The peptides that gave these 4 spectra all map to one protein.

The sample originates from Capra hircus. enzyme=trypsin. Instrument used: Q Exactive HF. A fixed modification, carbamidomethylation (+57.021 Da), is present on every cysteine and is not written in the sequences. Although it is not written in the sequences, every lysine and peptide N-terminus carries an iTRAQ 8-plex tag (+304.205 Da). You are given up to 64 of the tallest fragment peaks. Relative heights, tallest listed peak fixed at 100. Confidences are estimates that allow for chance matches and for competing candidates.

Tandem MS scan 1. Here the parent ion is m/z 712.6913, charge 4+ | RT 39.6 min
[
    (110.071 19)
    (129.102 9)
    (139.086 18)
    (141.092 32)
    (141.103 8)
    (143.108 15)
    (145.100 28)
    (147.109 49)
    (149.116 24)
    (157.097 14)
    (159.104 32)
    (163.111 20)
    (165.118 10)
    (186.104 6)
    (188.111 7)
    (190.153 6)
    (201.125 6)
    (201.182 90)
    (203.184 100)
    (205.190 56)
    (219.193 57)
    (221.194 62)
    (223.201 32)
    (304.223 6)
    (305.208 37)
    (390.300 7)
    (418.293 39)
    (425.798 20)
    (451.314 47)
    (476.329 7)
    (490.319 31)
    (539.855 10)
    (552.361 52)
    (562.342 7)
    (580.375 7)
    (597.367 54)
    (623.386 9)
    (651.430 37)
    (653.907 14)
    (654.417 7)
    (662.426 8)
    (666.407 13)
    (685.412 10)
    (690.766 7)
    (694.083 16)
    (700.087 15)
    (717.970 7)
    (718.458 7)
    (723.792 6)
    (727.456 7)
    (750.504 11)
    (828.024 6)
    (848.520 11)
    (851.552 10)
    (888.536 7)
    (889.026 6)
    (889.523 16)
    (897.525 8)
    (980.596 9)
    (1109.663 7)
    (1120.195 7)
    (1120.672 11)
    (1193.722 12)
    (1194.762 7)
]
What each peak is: b5^2+ (597.367); y2 (552.361); y1 (451.314); b1 (418.293); y3 (651.430); b3^2+ (490.319); b2^2+ (425.798); b10^3+ (700.087); b6^2+ (653.907); b9^3+ (666.407); b5 (1193.722); y4 (750.504); b4^2+ (539.855); y5 (851.552); b8^3+ (623.386); y6 (980.596); b7^3+ (580.375); a1 (390.300); y9^2+ (828.024)
Call: LKEVDLKEETVVTK (0.99)

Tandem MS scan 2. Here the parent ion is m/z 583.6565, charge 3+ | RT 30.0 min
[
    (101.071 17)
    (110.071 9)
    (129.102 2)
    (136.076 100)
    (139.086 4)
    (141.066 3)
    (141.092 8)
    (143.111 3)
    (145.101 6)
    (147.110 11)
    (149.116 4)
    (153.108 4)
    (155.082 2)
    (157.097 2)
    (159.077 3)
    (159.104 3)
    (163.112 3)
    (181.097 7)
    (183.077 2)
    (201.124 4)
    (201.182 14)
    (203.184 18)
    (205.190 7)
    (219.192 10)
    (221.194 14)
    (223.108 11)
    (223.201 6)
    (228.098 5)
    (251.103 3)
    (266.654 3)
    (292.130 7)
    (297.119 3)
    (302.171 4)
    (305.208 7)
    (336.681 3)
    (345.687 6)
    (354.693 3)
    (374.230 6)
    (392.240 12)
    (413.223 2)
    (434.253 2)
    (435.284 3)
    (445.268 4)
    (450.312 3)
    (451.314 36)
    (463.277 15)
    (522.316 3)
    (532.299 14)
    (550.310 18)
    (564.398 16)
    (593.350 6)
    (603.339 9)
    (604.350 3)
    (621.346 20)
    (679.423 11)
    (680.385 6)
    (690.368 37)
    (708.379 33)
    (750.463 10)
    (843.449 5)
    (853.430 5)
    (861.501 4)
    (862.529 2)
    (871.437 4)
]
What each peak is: immonium Y (136.076); b5-H2O (690.368); y1 (451.314); b5 (708.379); b4 (621.346); b3 (550.310); immonium Q (101.071); y2 (564.398); b2 (463.277); b3-H2O (532.299); b1 (392.240); y3 (679.423); int SY-CO (223.108); y4 (750.463); b4-H2O (603.339); whole tag (305.208); a5 (680.385); a4 (593.350); b6-H2O (853.430); a6 (843.449); b2-H2O (445.268); b6 (871.437); y5-NH3 (861.501); int AS-H2O (141.066); a3 (522.316); int SY (251.103); a2 (435.284); int AS (159.077)
Call: SASASYQADLK (0.99)

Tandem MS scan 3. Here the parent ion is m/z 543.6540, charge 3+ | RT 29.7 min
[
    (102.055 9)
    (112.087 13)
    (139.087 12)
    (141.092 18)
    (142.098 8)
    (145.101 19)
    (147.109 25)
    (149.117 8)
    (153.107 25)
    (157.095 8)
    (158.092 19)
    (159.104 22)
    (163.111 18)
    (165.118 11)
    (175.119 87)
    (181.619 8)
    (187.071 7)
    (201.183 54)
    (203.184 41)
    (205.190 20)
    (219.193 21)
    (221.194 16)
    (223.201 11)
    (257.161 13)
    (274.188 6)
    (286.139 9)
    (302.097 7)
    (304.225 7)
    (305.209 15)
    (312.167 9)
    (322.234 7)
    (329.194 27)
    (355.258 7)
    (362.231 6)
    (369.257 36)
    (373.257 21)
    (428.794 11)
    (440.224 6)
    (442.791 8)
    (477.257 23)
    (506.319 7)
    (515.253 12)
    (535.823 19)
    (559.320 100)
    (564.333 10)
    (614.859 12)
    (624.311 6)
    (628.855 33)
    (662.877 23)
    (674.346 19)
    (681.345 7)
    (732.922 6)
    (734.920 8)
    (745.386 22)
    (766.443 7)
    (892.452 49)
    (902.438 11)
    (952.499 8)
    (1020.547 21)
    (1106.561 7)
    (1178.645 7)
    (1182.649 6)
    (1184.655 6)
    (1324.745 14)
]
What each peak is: y5 (559.320); y1 (175.119); y8 (892.452); b1^2+ (369.257); b6^2+ (628.855); y7 (745.386); y3 (373.257); b4^2+ (535.823); y6 (674.346); y1-NH3 (158.092); y2-NH3 (257.161); immonium R-NH3 (112.087); b5^2+ (564.333); int GEV (286.139); immonium E (102.055); b2^2+ (442.791); int DGE (302.097); y2 (274.188)
Call: KFADGEVVR (0.99)

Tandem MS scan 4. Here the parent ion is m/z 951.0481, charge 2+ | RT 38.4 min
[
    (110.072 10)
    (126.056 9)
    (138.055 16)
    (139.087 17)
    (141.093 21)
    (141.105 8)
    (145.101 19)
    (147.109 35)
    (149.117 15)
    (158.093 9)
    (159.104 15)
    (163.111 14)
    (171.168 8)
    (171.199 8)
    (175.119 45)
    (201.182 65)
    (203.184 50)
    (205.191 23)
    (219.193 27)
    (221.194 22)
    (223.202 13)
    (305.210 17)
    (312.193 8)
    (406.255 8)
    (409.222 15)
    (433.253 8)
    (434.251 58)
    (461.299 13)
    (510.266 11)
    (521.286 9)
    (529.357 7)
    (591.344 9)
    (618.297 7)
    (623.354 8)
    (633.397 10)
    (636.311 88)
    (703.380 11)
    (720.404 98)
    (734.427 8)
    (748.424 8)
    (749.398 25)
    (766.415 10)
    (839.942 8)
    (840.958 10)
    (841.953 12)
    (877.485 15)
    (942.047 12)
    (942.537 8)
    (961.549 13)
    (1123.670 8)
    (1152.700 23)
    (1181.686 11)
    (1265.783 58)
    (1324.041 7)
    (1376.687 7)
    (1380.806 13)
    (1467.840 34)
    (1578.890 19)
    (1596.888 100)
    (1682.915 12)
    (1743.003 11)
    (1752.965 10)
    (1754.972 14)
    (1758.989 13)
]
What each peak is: y6 (720.404); b3 (636.311); b1 (434.251); y8 (1265.783); y1 (175.119); y10 (1467.840); b4 (749.398); y7 (1152.700); whole tag (305.210); y3 (409.222); y9 (1380.806); prec-H2O^2+ (942.047); b5 (1181.686); y4 (510.266); y6-NH3 (703.380); y8^2+ (633.397); b5^2+ (591.344); y1-NH3 (158.093); b2 (521.286); int PLT (312.193); a1 (406.255); prec-NH3^2+ (942.537); y5 (623.354); y10^2+ (734.427); b3-H2O (618.297)
Call: ESDIKPLTSFR (0.99)

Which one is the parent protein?
Delta(14)-sterol reductase LBR (LBR, A0A452EHD6).

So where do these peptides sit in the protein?
KFADGEVVR (31-39), ESDIKPLTSFR (77-87), SASASYQADLK (123-133), LKEVDLKEETVVTK (208-221).

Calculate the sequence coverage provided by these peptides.
The peptides cover 45 of the 647 residues, i.e. 7%.